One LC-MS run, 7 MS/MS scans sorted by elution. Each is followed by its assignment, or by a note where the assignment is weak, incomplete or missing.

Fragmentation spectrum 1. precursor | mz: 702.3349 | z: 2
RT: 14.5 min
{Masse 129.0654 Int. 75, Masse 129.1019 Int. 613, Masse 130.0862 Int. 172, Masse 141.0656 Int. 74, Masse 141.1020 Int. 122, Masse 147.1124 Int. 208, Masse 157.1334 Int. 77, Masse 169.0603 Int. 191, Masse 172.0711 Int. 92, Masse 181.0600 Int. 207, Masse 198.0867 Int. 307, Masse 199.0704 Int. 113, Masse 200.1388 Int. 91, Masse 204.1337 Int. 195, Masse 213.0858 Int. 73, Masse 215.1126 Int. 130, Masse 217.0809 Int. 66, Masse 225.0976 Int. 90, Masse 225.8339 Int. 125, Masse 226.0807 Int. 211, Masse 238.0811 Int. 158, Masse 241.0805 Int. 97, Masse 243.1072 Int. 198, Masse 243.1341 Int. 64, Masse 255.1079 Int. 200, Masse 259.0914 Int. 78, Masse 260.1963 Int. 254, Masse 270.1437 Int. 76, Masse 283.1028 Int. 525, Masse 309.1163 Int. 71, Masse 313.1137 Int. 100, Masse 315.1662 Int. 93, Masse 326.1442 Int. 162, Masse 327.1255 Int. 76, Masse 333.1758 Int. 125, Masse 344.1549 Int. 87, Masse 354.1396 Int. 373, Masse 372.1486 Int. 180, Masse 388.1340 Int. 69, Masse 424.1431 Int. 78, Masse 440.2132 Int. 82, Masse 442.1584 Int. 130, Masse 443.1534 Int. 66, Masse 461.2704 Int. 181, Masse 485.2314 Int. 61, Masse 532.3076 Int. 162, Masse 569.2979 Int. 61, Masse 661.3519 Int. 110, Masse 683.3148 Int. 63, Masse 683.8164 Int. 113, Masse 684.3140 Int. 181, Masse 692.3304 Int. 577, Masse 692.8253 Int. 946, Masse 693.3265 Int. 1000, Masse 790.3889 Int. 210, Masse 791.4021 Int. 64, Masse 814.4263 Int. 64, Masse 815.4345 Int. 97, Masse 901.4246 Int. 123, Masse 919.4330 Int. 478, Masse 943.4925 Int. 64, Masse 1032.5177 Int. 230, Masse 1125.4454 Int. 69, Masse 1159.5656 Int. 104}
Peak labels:
693.3265,prec-H2O++
129.1019,y(1)-H2O
283.1028,b(4)-H2O
919.4330,y(7)
354.1396,b(5)-H2O
1032.5177,y(8)
226.0807,b(3)-H2O
790.3889,y(6)
147.1124,y(1)
243.1072,internal GGGA
169.0603,b(2)-H2O
461.2704,y(3)
372.1486,b(5)
130.0862,y(1)-NH3
532.3076,y(4)
333.1758,y(2)
901.4246,y(7)-H2O
661.3519,y(5)
241.0805,internal EE-H2O
315.1662,y(2)-H2O
172.0711,internal GGG
200.1388,internal AK
344.1549,a(5)
259.0914,internal EE
129.0654,internal GA
388.1340,internal EEE
243.1341,internal IE
485.2314,b(6)
Ranking:
1) EGGGAIEEEAKE[Carbamidomethyl]K: 0.75
Measured neutral mass: 1402.655 Da

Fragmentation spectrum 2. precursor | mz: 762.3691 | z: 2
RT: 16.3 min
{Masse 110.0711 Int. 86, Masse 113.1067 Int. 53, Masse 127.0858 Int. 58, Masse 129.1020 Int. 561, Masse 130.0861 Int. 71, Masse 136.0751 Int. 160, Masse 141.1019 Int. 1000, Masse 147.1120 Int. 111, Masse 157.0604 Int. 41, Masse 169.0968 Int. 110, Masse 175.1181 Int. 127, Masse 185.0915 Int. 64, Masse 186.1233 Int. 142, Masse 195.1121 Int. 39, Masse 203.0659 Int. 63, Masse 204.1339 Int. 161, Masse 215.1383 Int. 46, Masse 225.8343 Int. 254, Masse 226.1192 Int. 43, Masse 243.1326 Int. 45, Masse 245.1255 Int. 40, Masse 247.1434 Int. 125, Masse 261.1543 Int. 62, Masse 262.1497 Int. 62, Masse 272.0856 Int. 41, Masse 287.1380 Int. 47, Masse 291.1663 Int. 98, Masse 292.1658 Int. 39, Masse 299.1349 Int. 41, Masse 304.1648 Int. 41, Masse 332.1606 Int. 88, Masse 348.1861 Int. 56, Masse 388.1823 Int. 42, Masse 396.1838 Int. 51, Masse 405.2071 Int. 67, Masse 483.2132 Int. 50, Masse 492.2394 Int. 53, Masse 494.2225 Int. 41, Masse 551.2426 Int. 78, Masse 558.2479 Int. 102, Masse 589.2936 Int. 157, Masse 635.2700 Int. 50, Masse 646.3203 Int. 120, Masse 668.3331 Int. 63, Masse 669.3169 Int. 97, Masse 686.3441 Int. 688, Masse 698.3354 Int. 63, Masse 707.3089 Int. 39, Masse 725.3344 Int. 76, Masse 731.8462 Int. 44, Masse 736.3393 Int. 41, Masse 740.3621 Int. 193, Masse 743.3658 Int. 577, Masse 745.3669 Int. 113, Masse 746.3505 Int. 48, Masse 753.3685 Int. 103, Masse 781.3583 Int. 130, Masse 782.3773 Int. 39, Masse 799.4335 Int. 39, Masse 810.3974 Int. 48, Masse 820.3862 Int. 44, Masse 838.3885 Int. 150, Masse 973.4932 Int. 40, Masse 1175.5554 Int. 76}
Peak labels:
686.3441,y(7)
129.1020,y(1)-H2O
204.1339,y(2)
136.0751,Y immonium
589.2936,y(6)
838.3885,b(7)
186.1233,y(2)-H2O
147.1120,y(1)
753.3685,prec-H2O++
291.1663,y(3)
669.3169,y(7)-NH3
332.1606,b(2)-NH3
551.2426,b(4)
1175.5554,y(12)
130.0861,y(1)-NH3
405.2071,y(4)
668.3331,y(7)-H2O
492.2394,y(5)
396.1838,internal PPSN
810.3974,a(7)
820.3862,b(7)-H2O
388.1823,y(4)-NH3
299.1349,internal PSN
973.4932,y(10)
799.4335,y(8)
707.3089,b(6)-H2O
Ranking:
1) K[Carbamidomethyl]YSDSSLPPSNSGK: 0.40
2) [Carbamidomethyl]-KYSDSSLPPSNSGK: 0.30
The doubt is over which residue is modified.
Measured neutral mass: 1522.724 Da

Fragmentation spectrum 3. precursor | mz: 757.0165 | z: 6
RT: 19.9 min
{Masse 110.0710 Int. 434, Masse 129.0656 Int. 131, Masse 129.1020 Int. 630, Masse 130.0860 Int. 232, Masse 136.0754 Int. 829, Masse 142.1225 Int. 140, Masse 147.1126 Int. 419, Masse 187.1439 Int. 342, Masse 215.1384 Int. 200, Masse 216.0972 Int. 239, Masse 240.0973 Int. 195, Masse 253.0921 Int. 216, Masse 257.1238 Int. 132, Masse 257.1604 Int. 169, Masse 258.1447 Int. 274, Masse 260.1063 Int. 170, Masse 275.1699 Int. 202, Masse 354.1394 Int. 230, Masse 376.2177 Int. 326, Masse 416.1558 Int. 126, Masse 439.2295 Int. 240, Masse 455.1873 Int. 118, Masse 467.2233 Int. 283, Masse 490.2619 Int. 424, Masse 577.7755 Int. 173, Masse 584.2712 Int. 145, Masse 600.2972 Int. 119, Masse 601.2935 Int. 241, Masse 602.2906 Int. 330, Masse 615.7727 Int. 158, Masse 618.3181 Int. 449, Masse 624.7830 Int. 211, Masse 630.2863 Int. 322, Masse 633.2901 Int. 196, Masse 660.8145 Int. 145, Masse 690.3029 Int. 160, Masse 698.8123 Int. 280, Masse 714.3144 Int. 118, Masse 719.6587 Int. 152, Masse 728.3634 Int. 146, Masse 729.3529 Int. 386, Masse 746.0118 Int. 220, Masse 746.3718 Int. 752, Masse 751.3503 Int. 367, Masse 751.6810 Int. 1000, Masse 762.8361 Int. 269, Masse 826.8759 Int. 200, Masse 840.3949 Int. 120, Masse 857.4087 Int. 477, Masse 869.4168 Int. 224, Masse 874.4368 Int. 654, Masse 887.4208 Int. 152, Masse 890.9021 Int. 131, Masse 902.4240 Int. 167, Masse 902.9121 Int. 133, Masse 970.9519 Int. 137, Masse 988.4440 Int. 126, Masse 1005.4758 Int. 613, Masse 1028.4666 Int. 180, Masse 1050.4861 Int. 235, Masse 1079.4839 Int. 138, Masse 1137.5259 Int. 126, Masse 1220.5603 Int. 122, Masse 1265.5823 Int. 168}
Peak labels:
136.0754,Y immonium
129.1020,y(1)-H2O
110.0710,H immonium
147.1126,y(1)
258.1447,y(2)-NH3
130.0860,y(1)-NH3
624.7830,b(12)-NH3++
275.1699,y(2)
257.1604,y(2)-H2O
1265.5823,b(12)
Ranking:
1) QPHGGQQKPSYGSGYQSHQGQQQSYNQSPYSNYGPPQGKQK as its M+1 isotope: 0.30
2) SC[Carbamidomethyl]WALAQAYNPM[Oxidation]ARDLFNAAFVSC[Carbamidomethyl]WSELNEDQQDELIR as its M+2 isotope: 0.15
The fragments do not clearly separate these candidates.
Measured neutral mass: 4536.055 Da (M+1 peak)

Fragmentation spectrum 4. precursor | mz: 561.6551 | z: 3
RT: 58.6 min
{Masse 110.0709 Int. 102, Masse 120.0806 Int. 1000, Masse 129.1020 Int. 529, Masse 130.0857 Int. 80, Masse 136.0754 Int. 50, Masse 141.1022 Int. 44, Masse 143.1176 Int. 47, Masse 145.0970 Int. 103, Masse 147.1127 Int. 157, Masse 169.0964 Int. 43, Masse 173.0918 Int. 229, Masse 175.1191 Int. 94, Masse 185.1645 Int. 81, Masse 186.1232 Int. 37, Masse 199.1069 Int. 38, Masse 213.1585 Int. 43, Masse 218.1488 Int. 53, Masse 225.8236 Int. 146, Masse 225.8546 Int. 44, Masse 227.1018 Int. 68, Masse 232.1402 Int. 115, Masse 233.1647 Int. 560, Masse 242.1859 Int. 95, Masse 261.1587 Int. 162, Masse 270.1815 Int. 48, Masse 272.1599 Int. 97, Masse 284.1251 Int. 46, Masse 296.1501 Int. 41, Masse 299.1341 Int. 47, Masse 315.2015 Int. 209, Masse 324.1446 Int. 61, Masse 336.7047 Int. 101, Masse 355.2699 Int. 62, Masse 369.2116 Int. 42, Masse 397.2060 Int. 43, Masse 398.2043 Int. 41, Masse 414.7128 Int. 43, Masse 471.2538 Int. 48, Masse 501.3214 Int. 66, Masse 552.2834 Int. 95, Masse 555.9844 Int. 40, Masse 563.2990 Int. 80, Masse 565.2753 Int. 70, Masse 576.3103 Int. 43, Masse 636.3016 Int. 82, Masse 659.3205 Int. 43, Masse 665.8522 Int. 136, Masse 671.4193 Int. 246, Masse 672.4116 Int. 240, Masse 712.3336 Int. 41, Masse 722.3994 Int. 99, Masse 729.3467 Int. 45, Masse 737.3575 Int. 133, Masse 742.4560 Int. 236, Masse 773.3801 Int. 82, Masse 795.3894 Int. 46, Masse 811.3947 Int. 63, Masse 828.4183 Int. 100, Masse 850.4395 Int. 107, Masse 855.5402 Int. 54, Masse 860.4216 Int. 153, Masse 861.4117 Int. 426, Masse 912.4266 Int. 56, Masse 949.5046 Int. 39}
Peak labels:
671.4193,y(6)
742.4560,y(7)
828.4183,b(8)
175.1191,y(1)
811.3947,b(8)-NH3
855.5402,y(8)
471.2538,b(9)++
284.1251,b(3)-NH3
729.3467,b(7)
414.7128,b(8)++
712.3336,b(7)-NH3
555.9844,prec-NH3+++
Ranking:
1) QATK[Carbamidomethyl]DAGVIAGLNVLR: 0.30
2) QATKD[Carbamidomethyl]AGVIAGLNVLR: 0.05
The doubt is over which residue is modified.
Measured neutral mass: 1681.943 Da

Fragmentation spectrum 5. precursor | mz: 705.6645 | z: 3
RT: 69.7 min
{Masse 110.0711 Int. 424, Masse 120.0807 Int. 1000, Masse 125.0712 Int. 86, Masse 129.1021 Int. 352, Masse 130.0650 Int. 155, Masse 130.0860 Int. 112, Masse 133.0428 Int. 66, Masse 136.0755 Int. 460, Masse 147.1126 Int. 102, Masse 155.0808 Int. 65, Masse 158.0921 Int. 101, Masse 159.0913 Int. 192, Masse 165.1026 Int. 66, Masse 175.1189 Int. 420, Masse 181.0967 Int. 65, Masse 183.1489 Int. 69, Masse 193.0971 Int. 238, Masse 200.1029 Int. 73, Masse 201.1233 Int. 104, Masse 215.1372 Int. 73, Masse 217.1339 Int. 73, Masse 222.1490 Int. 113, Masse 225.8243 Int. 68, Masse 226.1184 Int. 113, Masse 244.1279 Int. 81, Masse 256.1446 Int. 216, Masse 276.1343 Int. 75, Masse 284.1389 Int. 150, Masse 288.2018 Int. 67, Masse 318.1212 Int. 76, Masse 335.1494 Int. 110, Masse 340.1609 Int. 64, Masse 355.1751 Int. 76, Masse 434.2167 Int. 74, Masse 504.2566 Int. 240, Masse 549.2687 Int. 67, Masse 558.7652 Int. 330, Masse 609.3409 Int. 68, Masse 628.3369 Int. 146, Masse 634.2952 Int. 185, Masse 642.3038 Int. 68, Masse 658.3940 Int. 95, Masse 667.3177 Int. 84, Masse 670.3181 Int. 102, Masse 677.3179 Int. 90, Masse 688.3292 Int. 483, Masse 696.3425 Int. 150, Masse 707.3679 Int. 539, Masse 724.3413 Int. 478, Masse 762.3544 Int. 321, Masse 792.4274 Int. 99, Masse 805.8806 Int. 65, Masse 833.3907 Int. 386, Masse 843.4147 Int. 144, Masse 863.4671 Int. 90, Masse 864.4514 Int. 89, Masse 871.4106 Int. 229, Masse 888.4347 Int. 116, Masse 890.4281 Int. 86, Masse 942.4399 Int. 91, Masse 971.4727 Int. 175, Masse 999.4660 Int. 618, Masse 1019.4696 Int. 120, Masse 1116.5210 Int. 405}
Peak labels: none
Ranking: no reliable match
Measured neutral mass: 2113.972 Da

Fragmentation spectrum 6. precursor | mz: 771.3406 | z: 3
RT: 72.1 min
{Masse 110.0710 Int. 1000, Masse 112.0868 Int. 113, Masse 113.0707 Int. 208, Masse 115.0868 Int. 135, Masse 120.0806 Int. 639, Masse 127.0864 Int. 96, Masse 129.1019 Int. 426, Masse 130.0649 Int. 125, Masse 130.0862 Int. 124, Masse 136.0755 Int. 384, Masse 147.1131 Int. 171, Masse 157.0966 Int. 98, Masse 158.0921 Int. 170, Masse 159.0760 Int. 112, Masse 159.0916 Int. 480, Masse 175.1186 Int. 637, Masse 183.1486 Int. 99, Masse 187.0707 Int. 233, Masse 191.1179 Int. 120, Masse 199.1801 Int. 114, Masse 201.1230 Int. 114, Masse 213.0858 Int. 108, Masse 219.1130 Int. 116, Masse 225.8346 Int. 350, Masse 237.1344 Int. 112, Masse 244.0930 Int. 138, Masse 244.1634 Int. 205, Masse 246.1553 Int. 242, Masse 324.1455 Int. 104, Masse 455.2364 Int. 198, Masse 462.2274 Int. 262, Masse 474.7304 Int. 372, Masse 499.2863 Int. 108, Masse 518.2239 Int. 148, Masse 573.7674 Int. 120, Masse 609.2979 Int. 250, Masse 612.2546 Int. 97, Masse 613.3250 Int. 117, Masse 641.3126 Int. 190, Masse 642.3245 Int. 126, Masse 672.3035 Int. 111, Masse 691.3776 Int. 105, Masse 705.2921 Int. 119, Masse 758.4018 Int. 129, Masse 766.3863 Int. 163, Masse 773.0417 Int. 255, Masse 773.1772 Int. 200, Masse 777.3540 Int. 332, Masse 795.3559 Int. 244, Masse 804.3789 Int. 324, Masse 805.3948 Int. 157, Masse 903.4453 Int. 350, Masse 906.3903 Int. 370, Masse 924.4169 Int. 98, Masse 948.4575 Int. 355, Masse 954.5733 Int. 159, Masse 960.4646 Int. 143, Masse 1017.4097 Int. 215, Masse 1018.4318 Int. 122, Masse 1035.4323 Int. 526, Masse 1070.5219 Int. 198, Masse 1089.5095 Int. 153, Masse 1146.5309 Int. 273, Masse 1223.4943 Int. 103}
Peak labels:
110.0710,H immonium
120.0806,F immonium
175.1186,y(1)
1035.4323,y(9)
159.0916,W immonium
129.1019,internal VG-CO
136.0755,Y immonium
906.3903,y(8)
903.4453,b(7)
777.3540,y(7)-H2O
804.3789,b(6)
1146.5309,b(10)
462.2274,y(4)
609.2979,y(5)
795.3559,y(7)
246.1553,y(2)
187.0707,internal GE
1017.4097,y(9)-H2O
455.2364,b(4)
641.3126,b(5)
158.0921,y(1)-NH3
1089.5095,b(9)
518.2239,y(9)++
960.4646,b(8)
244.0930,internal GEG
573.7674,b(10)++
191.1179,a(2)
705.2921,y(13)++
613.3250,a(5)
219.1130,b(2)
112.0868,R-NH3 immonium
159.0760,internal GE-CO
237.1344,internal VH
324.1455,internal HW
1223.4943,y(11)
157.0966,internal VG
612.2546,y(11)++
Ranking:
1) AFVHWYVGEGMEE[Dehydrated]GEFSEAR: 0.50
2) AFVHWYVGEGMEEGE[Dehydrated]FSEAR: 0.30
3) AFVHWYVGEGME[Dehydrated]EGEFSEAR: 0.10
The doubt is over which residue is modified.
Measured neutral mass: 2311.000 Da

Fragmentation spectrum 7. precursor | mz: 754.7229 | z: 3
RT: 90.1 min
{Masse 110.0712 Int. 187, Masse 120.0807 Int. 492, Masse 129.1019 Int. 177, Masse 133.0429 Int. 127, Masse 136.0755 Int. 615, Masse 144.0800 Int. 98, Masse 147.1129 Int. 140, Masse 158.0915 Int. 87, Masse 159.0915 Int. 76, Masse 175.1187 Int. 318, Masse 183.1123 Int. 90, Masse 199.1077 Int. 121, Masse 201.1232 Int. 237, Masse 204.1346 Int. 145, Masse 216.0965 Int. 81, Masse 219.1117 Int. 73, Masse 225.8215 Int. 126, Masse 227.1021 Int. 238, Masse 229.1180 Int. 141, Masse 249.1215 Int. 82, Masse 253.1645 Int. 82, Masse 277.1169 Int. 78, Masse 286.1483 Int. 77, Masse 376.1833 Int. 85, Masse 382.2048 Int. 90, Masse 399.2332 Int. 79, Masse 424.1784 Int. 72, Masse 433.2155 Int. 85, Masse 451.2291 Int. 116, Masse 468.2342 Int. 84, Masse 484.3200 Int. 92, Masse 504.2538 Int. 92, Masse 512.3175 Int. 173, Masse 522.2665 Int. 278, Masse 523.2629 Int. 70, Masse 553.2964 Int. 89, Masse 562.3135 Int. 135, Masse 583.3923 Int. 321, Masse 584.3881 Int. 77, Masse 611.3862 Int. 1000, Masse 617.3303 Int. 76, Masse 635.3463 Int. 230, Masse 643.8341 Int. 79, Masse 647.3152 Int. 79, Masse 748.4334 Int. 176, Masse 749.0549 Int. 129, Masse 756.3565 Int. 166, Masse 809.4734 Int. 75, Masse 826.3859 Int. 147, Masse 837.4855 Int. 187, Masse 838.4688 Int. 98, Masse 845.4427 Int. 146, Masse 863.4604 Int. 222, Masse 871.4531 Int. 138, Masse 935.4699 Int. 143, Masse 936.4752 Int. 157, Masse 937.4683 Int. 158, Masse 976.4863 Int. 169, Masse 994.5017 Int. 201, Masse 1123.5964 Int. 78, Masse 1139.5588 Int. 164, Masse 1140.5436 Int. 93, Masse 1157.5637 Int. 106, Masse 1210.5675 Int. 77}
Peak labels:
611.3862,b(5)
136.0755,Y immonium
120.0807,F immonium
583.3923,a(5)
175.1187,y(1)
522.2665,y(4)
227.1021,internal PE
635.3463,y(5)
837.4855,b(7)
748.4334,y(6)
512.3175,b(4)
976.4863,y(8)
1139.5588,y(9)
826.3859,y(14)++
845.4427,y(7)
562.3135,b(10)++
749.0549,prec-NH3+++
199.1077,internal PE-CO
451.2291,y(3)
484.3200,a(4)
504.2538,y(4)-H2O
382.2048,b(3)-NH3
553.2964,b(10)-H2O++
158.0915,y(1)-NH3
433.2155,y(3)-H2O
253.1645,b(2)-NH3
249.1215,internal FE-CO
216.0965,internal SQ
643.8341,b(11)++
399.2332,b(3)
1123.5964,b(10)
277.1169,internal FE
286.1483,y(2)-H2O
617.3303,y(5)-H2O
219.1117,internal AF
Ranking:
1) IRELVPESQAYMD[Dehydrated]LLAFER: 0.65
2) IRELVPES[Dehydrated]QAYMDLLAFER: 0.20
The doubt is over which residue is modified.
Measured neutral mass: 2261.147 Da

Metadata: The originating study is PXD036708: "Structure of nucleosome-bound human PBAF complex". Sampled organism(s): Homo sapiens. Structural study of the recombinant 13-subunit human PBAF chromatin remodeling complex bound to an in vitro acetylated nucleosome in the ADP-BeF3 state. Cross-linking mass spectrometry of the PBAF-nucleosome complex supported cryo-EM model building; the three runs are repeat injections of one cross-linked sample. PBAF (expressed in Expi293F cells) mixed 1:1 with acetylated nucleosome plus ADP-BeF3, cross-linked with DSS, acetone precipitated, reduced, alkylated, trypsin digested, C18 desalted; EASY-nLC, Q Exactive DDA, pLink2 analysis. Sample conditions: strain: Expi293F; material: purified recombinant PBAF complex bound to acetylated nucleosome; treatment: DSS cross-linking with ADP-BeF3. The proteins underwent trypsin digestion. Note that the data were acquired on Q Exactive with HCD fragmentation.